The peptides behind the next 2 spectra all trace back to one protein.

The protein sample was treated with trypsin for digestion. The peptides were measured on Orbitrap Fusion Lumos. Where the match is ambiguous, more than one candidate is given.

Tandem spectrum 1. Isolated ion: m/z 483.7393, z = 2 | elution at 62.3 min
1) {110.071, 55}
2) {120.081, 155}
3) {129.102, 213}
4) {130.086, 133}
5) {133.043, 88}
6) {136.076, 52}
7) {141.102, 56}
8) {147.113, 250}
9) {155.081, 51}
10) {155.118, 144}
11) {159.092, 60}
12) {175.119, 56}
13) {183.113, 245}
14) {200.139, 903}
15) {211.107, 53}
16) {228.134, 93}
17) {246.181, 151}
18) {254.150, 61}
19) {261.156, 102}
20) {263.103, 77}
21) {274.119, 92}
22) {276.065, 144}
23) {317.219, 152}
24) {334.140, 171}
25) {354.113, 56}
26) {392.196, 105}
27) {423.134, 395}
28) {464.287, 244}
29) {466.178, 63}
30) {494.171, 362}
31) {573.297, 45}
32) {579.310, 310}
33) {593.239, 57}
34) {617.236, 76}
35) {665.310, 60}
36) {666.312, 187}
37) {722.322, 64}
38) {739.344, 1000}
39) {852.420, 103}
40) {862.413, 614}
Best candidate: NLC[Carbamidomethyl]DFAVK
Conf.: near certain
Explained peaks:
y1 147.113
y2 246.181
y3 317.219
y4 464.287
y5 579.310
y6 739.344
y7 852.420
b2 228.134
y1-18 129.102
y1-17 130.086
y6-17 722.322
b2-17 211.107
a2 200.139
internal DF 263.103
internal C[Carbamidomethyl]D 276.065
internal DFA 334.140
internal C[Carbamidomethyl]DF 423.134
internal C[Carbamidomethyl]DFA 494.171
imm F 120.081
imm C(cam) 133.043

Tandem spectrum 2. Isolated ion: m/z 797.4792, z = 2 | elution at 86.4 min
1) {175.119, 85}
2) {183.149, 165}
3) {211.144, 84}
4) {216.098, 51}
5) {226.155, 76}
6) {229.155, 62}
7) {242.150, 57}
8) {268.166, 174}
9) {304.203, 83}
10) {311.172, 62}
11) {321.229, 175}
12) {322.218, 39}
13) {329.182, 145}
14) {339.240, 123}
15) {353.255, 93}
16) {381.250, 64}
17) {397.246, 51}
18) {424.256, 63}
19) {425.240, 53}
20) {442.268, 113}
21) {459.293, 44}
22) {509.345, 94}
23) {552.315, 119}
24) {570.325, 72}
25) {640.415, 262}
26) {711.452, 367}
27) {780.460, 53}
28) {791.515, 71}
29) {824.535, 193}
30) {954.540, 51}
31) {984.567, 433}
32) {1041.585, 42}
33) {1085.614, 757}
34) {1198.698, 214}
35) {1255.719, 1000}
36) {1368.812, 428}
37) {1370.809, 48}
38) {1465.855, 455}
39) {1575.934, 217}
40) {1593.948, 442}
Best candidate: KPIGLTC[Carbamidomethyl]IAPILAAR
Conf.: near certain
Explained peaks:
y1 175.119
y6 640.415
y7 711.452
y8 824.535
y9 984.567
y10 1085.614
y11 1198.698
y12 1255.719
y13 1368.812
y14 1465.855
b2 226.155
b3 339.240
b5 509.345
b9 954.540
b3-18 321.229
parent 1593.948
internal PI-28 183.149
internal PI 211.144
internal PIG 268.166
internal PIGL 381.250

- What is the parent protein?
  DJ-1/PfpI domain-containing protein (g.25156, A0A1B6FG62, Cuerna arida).

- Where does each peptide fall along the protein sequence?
  NLCDFAVK (25-32), KPIGLTCIAPILAAR (54-68).

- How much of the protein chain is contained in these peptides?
  Out of 154 residues, 23; that is 15%.